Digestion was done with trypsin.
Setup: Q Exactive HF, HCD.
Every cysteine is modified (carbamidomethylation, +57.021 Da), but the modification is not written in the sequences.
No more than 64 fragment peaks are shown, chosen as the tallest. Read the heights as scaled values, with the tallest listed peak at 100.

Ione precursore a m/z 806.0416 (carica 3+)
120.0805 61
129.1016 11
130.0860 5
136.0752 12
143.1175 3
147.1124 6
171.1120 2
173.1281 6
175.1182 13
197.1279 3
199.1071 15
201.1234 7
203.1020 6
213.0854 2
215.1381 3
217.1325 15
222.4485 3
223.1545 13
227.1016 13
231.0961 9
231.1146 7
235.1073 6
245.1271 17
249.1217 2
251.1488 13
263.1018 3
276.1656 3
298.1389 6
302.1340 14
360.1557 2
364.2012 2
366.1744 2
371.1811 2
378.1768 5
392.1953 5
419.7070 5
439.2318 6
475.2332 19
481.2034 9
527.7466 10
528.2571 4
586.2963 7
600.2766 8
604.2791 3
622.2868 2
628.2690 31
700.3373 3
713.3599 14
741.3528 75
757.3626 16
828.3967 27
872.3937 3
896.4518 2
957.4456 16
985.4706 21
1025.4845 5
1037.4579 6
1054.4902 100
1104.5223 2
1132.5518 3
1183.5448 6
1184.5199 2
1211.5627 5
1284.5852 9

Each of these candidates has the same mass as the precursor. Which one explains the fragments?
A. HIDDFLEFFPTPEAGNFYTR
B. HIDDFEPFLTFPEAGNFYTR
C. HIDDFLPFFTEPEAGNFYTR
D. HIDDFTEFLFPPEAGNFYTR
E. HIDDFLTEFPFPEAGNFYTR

C (HIDDFLPFFTEPEAGNFYTR). How many b and y ions does each candidate match? 16 for A, 14 for B, 21 for C, 14 for D and 16 for E.

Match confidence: very high
Peak identities:
m/z 175.1182: y1
m/z 276.1656: y2
m/z 439.2318: y3
m/z 586.2963: y4
m/z 700.3373: y5
m/z 757.3626: y6
m/z 828.3967: y7
m/z 957.4456: y8
m/z 1054.4902: y9
m/z 527.7466: y9++
m/z 1183.5448: y10
m/z 1284.5852: y11
m/z 251.1488: b2
m/z 366.1744: b3
m/z 481.2034: b4
m/z 628.2690: b5
m/z 741.3528: b6
m/z 371.1811: b6++
m/z 419.7070: b7++
m/z 985.4706: b8
m/z 1132.5518: b9
m/z 1037.4579: y9-NH3
m/z 223.1545: a2
m/z 600.2766: a5
m/z 713.3599: a6
m/z 199.1071: EP-CO internal
m/z 203.1020: TE-CO internal
m/z 213.0854: TE-H2O internal
m/z 217.1325: PF-CO internal
m/z 227.1016: EP internal
m/z 231.0961: TE internal
m/z 235.1073: DF-CO internal
m/z 245.1271: PF internal
m/z 249.1217: FT internal
m/z 263.1018: DF internal
m/z 298.1389: PEA internal
m/z 392.1953: PFF internal
m/z 622.2868: PFFTE internal
m/z 120.0805: Imm-F
m/z 136.0752: Imm-Y